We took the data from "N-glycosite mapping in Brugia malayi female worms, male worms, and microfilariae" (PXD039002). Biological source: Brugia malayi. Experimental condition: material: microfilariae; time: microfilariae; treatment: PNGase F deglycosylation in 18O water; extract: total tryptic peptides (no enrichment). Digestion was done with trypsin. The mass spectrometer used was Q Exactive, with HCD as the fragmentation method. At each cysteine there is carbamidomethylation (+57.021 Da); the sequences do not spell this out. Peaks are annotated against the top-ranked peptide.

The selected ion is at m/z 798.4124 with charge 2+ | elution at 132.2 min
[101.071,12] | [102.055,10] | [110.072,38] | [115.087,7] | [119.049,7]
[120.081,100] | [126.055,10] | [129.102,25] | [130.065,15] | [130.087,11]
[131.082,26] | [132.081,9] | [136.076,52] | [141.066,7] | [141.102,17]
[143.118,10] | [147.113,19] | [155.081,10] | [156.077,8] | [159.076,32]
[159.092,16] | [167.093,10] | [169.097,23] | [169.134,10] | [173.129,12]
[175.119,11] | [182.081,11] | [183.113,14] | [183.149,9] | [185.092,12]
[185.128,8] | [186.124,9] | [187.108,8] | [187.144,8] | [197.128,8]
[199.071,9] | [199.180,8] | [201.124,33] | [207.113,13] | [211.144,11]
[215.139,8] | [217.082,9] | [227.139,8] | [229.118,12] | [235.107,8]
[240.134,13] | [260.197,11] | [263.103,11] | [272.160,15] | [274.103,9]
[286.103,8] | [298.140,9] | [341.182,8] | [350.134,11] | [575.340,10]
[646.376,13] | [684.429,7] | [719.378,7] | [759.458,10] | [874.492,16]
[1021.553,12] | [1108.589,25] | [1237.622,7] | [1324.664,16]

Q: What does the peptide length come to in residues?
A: The peptide is 15 residues long.

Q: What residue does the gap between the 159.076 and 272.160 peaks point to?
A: It works out to 113.084, which fits leucine or isoleucine (L/I) (residue mass 113.084).

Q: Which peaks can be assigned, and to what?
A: 147.113 y1 +K | 260.197 y2 +I | 575.340 y5 +SDI | 646.376 y6 +A | 759.458 y7 +L | 874.492 y8 +D | 1021.553 y9 +F | 1108.589 y10 +S | 1237.622 y11 +E | 1324.664 y12 +S | 719.378 y13^2 +L | 159.076 b2 +SA | 272.160 b3 +L | 129.102 y1-18 | 130.087 y1-17 | 141.066 b2-18 | 341.182 b4-18 | 131.082 a2 | 274.103 int ASD | 350.134 int SFD | 102.055 E immonium | 120.081 F immonium

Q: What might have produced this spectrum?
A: SALSESFDLASDIIK (0.99)